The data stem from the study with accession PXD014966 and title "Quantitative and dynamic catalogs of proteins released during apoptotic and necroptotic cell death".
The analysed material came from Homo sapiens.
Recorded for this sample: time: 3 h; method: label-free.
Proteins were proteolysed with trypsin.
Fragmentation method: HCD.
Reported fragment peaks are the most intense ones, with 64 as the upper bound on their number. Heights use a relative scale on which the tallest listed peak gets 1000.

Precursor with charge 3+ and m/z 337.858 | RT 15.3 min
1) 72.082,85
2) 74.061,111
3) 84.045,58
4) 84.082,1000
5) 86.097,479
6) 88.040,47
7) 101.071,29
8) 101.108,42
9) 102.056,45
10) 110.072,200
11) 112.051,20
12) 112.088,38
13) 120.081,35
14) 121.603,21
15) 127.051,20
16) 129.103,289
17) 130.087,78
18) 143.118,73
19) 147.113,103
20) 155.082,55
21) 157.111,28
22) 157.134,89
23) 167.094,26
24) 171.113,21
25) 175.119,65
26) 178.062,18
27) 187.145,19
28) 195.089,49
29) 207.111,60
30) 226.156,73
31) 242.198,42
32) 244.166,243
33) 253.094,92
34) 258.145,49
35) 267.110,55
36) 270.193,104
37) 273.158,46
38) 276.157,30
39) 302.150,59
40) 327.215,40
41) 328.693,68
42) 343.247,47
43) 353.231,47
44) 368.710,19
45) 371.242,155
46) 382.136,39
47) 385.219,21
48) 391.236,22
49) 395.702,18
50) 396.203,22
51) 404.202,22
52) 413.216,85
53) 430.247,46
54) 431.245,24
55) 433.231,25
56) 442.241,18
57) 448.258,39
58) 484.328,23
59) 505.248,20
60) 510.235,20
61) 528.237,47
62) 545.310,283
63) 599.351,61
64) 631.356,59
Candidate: RLTLDHEK
Confidence: near certain
Explained intensity: 63% | Backbone bonds with an ion: 6 of 7 | Protein match: U3 small nucleolar ribonucleoprotein protein MPP10 (MPHOSPH10, O00566) | Protein's organism: Homo sapiens | Order not fixed by the main ion series: R1-L2
Matched peaks: y1++ at 74.061, E-H2O immonium at 84.045, K-NH3 immonium at 84.082, L/I immonium at 86.097, D immonium at 88.040, K immonium at 101.108, E immonium at 102.056, H immonium at 110.072, R-NH3 immonium at 112.088, y1-H2O at 129.103, y1-NH3 at 130.087, y1 at 147.113, y3++ at 207.111, a2 at 242.198, y2-H2O at 258.145, b2 at 270.193, y2 at 276.157, a3 at 343.247, b3-H2O at 353.231, b6++ at 368.710, b3 at 371.242, int. DHE at 382.136, y3 at 413.216, b7++ at 433.231, b4 at 484.328, y4-H2O at 510.235, b5 at 599.351